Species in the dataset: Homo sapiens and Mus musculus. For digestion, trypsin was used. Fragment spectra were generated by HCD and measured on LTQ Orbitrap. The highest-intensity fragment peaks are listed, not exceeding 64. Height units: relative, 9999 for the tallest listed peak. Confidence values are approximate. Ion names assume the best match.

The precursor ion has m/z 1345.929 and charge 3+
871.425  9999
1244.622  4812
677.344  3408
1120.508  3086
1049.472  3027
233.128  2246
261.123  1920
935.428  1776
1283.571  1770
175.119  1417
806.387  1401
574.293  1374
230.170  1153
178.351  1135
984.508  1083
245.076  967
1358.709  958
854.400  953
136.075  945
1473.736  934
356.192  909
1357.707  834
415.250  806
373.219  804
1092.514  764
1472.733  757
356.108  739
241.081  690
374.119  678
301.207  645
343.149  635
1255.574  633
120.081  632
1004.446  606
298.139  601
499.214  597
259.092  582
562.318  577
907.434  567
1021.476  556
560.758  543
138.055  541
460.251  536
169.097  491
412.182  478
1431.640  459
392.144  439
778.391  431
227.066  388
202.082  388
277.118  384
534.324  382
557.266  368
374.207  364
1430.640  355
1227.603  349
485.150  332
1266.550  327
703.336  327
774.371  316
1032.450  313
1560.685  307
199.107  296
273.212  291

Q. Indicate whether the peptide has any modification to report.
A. Yes. Modification(s): a TMT 6/10/11-plex tag on the N-terminus.

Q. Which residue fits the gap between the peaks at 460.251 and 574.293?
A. The difference is 114.042, which corresponds to asparagine (N), residue mass 114.043.

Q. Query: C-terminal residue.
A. Arginine [R].

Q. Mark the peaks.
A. 175.119: y1 +R | 373.219: y3 +PT | 460.251: y4 +S | 574.293: y5 +N | 703.336: y6 +E | 774.371: y7 +A | 871.425: y8 +P | 984.508: y9 +I | 1244.622: y11 +PY | 1357.707: y12 +L | 1472.733: y13 +D | 301.207: b1 +(tmt)-A | 415.250: b2 +N | 562.318: b3 +F | 677.344: b4 +D | 806.387: b5 +E | 935.428: b6 +E | 1049.472: b7 +N | 1120.508: b8 +A | 1283.571: b9 +Y | 1430.640: b10 +F | 356.192: y3-NH3 | 557.266: y5-NH3 | 854.400: y8-NH3 | 1227.603: y11-NH3 | 1032.450: b7-NH3 | 1266.550: b9-NH3 | 273.212: a1 | 534.324: a3 | 778.391: a5 | 907.434: a6 | 1021.476: a7 | 1092.514: a8 | 1255.574: a9 | 169.097: internal PA | 199.107: internal PT | 202.082: internal SN | 227.066: internal DE-H2O | 233.128: internal PY-CO | 241.081: internal EE-H2O | 245.076: internal DE | 259.092: internal EE | 261.123: internal PY | 277.118: internal FE | 298.139: internal PAE | 356.108: internal DEE-H2O | 374.119: internal DEE | 374.207: internal LPY | 392.144: internal FDE | 412.182: internal PAEN | 499.214: internal PAENS | 120.081: imm. F | 136.075: imm. Y | 230.170: intact tag | 1358.709: y12 13C | 1431.640: b10 13C | 1473.736: y13 13C

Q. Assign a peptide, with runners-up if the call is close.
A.
1. (tmt)-ANFDEENAYFEDEEEDSSNVDLPYIPAENSPTR: 99%